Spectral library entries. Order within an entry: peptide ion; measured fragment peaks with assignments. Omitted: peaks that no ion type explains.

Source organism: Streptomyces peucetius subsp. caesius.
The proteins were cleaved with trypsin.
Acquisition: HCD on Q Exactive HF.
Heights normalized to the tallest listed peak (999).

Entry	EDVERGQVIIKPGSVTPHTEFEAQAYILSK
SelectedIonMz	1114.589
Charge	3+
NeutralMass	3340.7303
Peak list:
234.145, 635 <y_2>
235.120, 240 <internal PH>
242.186, 98 <internal IK>
347.229, 660 <y_3>
460.313, 372 <y_4>
623.377, 208 <y_5>
694.408, 114 <y_6>
808.904, 95 <y_14-NH3(2+)>
814.365, 104 <b_7>
817.417, 297 <y_14(2+)>
893.501, 134 <y_8>
913.438, 343 <b_8>
1022.554, 156 <y_9>
1026.522, 581 <b_9>
1029.509, 117 <y_19-NH3(2+)>
1038.031, 234 <y_19(2+)>
1108.570, 148 <parent-H2O(3+)>
1139.607, 999 <b_10>
1169.611, 129 <y_10>
1260.630, 129 <b_23(2+)>
1267.702, 811 <b_11>
1298.652, 113 <y_11>
1299.656, 115 <y_11+i>
1360.202, 143 <b_25(2+)>
1399.707, 239 <y_12>
1400.716, 254 <y_12+i>
1441.723, 110 <b_26(2+)>
1536.760, 118 <y_13>
1633.823, 536 <y_14>
1690.929, 160 <b_16-H2O>
1708.911, 126 <b_16>
1734.873, 97 <y_15>
2075.037, 117 <y_19>
Match probability: 0.99